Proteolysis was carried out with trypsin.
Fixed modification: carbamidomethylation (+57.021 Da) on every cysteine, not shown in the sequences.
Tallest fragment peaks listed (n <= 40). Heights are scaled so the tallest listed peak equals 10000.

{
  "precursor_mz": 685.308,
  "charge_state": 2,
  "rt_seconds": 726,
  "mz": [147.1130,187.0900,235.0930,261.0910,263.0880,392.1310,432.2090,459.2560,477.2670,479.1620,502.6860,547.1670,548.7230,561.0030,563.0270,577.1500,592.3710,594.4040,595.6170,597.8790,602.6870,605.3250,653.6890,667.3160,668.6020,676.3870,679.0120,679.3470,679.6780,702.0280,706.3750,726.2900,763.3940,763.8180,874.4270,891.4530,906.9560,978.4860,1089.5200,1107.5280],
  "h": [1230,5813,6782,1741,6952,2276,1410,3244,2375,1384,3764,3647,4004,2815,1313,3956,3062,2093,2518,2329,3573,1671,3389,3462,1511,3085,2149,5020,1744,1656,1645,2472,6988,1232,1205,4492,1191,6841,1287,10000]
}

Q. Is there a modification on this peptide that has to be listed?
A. The answer is no.

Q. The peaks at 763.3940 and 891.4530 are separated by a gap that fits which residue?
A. The distance between the peaks is 128.0590, which fits the residue mass of glutamine (Q), 128.0586.

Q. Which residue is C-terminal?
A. Lysine, written K.

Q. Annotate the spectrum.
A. y1 (147.1130), y5 (477.2670), y6 (605.3250), y7 (706.3750), y8 (763.3940), y9 (891.4530), y10 (978.4860), y11 (1107.5280), b2 (263.0880), b3 (392.1310), b4 (479.1620), y5-H2O (459.2560), y9-NH3 (874.4270), y11-H2O (1089.5200), a2 (235.0930), int ME (261.0910)

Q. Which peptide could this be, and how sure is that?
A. MMESQGTQSGSVK - 0.99